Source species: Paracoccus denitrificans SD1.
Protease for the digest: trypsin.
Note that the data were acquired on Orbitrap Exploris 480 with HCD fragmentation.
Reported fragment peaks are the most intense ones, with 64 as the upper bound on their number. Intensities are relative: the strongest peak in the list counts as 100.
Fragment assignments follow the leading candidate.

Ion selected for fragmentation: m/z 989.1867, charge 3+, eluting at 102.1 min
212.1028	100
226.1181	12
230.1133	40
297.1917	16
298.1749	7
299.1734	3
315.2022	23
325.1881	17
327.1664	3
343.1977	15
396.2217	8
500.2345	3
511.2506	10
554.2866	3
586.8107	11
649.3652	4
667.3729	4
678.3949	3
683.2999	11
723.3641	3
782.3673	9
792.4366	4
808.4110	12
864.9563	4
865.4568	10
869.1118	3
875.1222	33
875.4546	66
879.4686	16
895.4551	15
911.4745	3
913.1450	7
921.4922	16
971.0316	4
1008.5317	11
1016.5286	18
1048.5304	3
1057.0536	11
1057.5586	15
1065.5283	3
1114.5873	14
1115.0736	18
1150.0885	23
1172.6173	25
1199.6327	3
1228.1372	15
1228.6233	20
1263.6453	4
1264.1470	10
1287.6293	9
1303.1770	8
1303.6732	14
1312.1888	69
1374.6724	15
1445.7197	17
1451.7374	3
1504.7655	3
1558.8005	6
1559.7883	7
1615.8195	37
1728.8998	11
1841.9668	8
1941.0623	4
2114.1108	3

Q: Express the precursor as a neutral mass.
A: (m/z − 1.00728) × 3 = 2964.538 Da.

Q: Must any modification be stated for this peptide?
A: No reportable modification.

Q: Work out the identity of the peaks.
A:
212.1028 b3-H2O
226.1181 int(PAG)
230.1133 b3
299.1734 int(AGVA)
315.2022 a4
325.1881 b4-H2O
343.1977 b4
396.2217 int(PAGVA)
511.2506 int(PAGVAD)
586.8107 y11(2+)
649.3652 b8-H2O
667.3729 b8
678.3949 y6
723.3641 y14(2+)
792.4366 y7
808.4110 y16(2+)
864.9563 y17(2+)
879.4686 y8
921.4922 y18(2+)
971.0316 y19(2+)
1016.5286 y9
1048.5304 y21-NH3(2+)
1057.0536 y21(2+)
1057.5586 y21(2+) isotope
1114.5873 y22(2+)
1150.0885 y23(2+)
1172.6173 y11
1199.6327 y24(2+)
1228.1372 y25(2+)
1263.6453 y26(2+)
1264.1470 y26(2+) isotope
1287.6293 y12
1303.1770 y27-H2O(2+)
1303.6732 y27-NH3(2+)
1312.1888 y27(2+)
1374.6724 y13
1445.7197 y14
1558.8005 y15
1615.8195 y16
1728.8998 y17
1841.9668 y18
1941.0623 y19

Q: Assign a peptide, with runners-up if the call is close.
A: GTALPAGVADGDVLLGLASDGVHSNGFSLVR (prob. 0.99)

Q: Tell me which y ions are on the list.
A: y6, y7, y8, y9, y11, y12, y13, y14, y15, y16, y17, y18, y19, y21, y22, y23, y24, y25, y26 and y27.

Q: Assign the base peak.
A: m/z 212.1028: b3-H2O, the first 3 residues (GTA), charge 1+ after loss of water.